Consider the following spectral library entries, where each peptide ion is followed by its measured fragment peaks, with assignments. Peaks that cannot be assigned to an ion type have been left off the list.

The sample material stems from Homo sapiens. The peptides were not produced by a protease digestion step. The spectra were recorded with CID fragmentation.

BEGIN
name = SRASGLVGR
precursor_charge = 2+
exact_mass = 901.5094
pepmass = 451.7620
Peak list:
  157.097  14 "int. VG"
  157.109  16 "y1-H2O"
  158.093  131 "y1-NH3"
  175.119  127 "y1"
  214.130  18 "y2-H2O"
  215.114  98 "y2-NH3"
  227.114  293 "b2-NH3"
  232.141  86 "y2"
  244.141  159 "b2"
  287.183  18 "a3"
  298.151  38 "b3-NH3"
  314.183  55 "y3-NH3"
  315.177  21 "b3"
  331.209  100 "y3"
  399.733  147 "y8-NH3^2"
  402.209  26 "b4"
  408.246  67 "y8^2"
  442.757  101 "parent-H2O^2"
  443.254  106 "parent-NH3^2"
  444.293  36 "y4"
  459.232  32 "b5"
  501.315  248 "y5"
  544.322  78 "a6"
  555.288  24 "b6-NH3"
  570.337  38 "y6-H2O"
  572.316  299 "b6"
  588.347  482 "y6"
  641.374  74 "y7-H2O"
  643.390  187 "a7"
  653.374  18 "b7-H2O"
  654.358  14 "b7-NH3"
  659.385  1000 "y7"
  671.385  415 "b7"
  700.411  61 "a8"
  710.394  19 "b8-H2O"
  728.406  301 "b8"
  798.462  15 "y8-NH3"
END
Probability: 99%

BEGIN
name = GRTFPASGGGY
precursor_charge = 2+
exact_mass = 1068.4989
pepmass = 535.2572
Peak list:
  182.081  171 "y1"
  239.103  184 "y2"
  296.125  89 "y3"
  335.135  74 "y4-H2O"
  353.146  189 "y4"
  435.714  142 "b10-H2O^2"
  440.178  388 "y5"
  444.720  272 "b10^2"
  462.246  928 "b4"
  511.215  61 "y6"
  559.298  86 "b5"
  590.258  72 "y7-H2O"
  608.268  1000 "y7"
  630.337  744 "b6"
  717.369  475 "b7"
  774.390  219 "b8"
  831.412  372 "b9"
  888.433  633 "b10"
END
Probability: 99%

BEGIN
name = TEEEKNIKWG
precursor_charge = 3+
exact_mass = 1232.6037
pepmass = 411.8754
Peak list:
  203.103  220 "a2"
  213.087  71 "b2-H2O"
  231.098  224 "b2"
  262.118  76 "y2"
  390.214  115 "y3"
  428.738  104 "y7-H2O^2"
  437.743  132 "y7^2"
  489.186  71 "b4"
  493.259  1000 "y8-H2O^2"
  502.265  944 "y8^2"
  557.779  266 "y9-H2O^2"
  566.787  345 "y9^2"
  617.280  43 "b5"
END
Probability: 99%

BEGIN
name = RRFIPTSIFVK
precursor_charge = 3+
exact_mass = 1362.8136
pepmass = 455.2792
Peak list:
  147.113  48 "y1"
  246.181  17 "y2"
  393.250  15 "y3"
  396.237  18 "y7^2"
  429.751  54 "b7^2"
  443.251  15 "b3-NH3"
  486.293  268 "b8^2"
  550.821  17 "b9-H2O^2"
  551.318  21 "b9-NH3^2"
  556.335  24 "b4-NH3"
  559.828  1000 "b9^2"
  595.364  198 "y10-H2O^2"
  609.362  612 "b10^2"
  791.464  23 "y7"
  1118.650  17 "b9"
END
Probability: 98%

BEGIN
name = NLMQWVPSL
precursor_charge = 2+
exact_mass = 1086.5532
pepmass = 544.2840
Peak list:
  185.092  28 "int. PS"
  219.134  20 "y2"
  228.135  12 "b2"
  298.177  33 "y3-H2O"
  316.187  703 "y3"
  359.175  13 "b3"
  397.245  12 "y4-H2O"
  415.255  219 "y4"
  487.235  35 "b4"
  601.335  38 "y5"
  656.289  13 "b5-NH3"
  673.313  224 "b5"
  729.397  18 "y6"
  755.355  44 "b6-NH3"
  772.382  1000 "b6"
  956.487  12 "y8-NH3"
END
Probability: 99%

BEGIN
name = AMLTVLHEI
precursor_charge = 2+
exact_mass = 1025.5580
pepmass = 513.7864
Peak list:
  175.090  203 "a2"
  203.085  205 "b2"
  243.134  111 "y2-H2O"
  261.145  47 "y2"
  316.169  222 "b3"
  380.193  227 "y3-H2O"
  398.203  367 "y3"
  403.743  69 "y7-H2O^2"
  412.748  179 "y7^2"
  417.217  169 "b4"
  448.241  48 "b8^2"
  478.268  57 "y8^2"
  488.293  34 "a5"
  493.278  139 "y4-H2O"
  498.275  103 "b5-H2O"
  504.782  709 "parent-H2O^2"
  516.286  340 "b5"
  610.357  366 "y5"
  629.371  169 "b6"
  711.405  793 "y6"
  766.429  240 "b7"
  806.481  59 "y7-H2O"
  824.489  1000 "y7"
  895.472  174 "b8"
END
Probability: 99%